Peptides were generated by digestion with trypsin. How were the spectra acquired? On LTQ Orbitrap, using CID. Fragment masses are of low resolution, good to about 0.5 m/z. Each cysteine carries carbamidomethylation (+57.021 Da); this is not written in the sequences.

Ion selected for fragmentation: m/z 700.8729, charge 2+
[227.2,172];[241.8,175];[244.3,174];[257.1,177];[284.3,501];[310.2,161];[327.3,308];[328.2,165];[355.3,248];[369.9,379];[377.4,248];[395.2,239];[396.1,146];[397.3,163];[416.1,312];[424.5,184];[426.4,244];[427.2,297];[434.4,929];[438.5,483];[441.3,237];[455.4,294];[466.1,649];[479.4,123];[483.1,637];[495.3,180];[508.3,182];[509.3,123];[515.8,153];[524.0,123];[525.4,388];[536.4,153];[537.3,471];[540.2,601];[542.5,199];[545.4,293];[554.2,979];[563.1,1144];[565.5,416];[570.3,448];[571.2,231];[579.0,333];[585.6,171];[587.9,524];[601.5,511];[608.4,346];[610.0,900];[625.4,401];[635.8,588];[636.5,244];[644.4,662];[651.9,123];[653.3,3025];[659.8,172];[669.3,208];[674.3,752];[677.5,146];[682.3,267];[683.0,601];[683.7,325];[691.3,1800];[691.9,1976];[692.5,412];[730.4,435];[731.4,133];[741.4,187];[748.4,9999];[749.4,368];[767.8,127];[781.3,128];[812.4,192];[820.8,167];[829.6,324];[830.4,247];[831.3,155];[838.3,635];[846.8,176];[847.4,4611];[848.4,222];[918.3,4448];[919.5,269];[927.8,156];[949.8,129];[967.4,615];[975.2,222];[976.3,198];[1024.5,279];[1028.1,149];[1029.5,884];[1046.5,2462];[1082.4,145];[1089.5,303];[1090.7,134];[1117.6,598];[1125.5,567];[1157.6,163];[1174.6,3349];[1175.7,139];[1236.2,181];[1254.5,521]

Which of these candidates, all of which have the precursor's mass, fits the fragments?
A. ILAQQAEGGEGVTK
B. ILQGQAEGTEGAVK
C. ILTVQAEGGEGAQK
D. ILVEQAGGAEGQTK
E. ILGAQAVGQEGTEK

E; ILGAQAVGQEGTEK. Matches (b and y ions) = 11 for A, 11 for B, 10 for C, 6 for D and 25 for E.

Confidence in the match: 0.99
Annotation: b3 284.3; a4 327.3; b4 355.3; y4-18 416.1; y4 434.4; a5 455.4; b5 483.1; b6-17 537.3; b6 554.2; y5 563.1; y12^2 587.9; y13^2 644.4; b7 653.3; y6-17 674.3; y6 691.3; prec-18^2 691.9; y7-18 730.4; y7-18 M+1 731.4; y7 748.4; y7 M+1 749.4; y8 847.4; y8 M+1 848.4; y9 918.3; y9 M+1 919.5; b10 967.4; b11 1024.5; y10-17 1029.5; y10 1046.5; y11 1117.6; b12 1125.5; y12 1174.6; y12 M+1 1175.7; b13 1254.5